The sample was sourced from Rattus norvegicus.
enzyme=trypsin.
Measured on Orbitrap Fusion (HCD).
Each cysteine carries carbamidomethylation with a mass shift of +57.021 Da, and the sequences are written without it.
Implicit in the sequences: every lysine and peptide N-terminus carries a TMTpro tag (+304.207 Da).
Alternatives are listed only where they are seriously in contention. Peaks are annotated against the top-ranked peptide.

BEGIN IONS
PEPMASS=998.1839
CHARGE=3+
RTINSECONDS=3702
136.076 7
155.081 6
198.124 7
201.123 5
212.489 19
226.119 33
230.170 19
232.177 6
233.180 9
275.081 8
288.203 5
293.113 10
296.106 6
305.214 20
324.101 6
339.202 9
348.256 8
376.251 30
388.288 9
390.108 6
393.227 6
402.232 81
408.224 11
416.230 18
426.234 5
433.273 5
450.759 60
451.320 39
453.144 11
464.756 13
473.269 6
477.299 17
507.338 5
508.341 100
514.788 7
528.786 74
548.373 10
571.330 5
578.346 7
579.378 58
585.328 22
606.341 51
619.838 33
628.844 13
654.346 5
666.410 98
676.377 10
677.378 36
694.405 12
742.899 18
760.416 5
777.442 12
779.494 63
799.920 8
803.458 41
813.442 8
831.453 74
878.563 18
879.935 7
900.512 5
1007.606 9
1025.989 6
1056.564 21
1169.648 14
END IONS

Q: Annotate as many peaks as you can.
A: y1 +K (451.320), y2 +G (508.341), y3 +A (579.378), y4 +S (666.410), y5 +L (779.494), y6 +V (878.563), y7 +E (1007.606), b1 +A (376.251), b2 +T (477.299), b3 +E (606.341), b4 +A (677.378), b5-CH4SO (760.416), b6-CH4SO (831.453), b8-CH4SO (1056.564), b9-CH4SO (1169.648), a1 (348.256), a3 (578.346), PQL internal (339.202), DNC internal (390.108), PQLS internal (426.234), CYE internal (453.144), PQLSLD internal (654.346), imm(Y) (136.076), tag ion (305.214)

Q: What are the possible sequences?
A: ATEAM(ox)APQLSLDNCYEVLSAGK, almost certain, 99%

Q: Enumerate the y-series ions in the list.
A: y1, y2, y3, y4, y5, y6 and y7.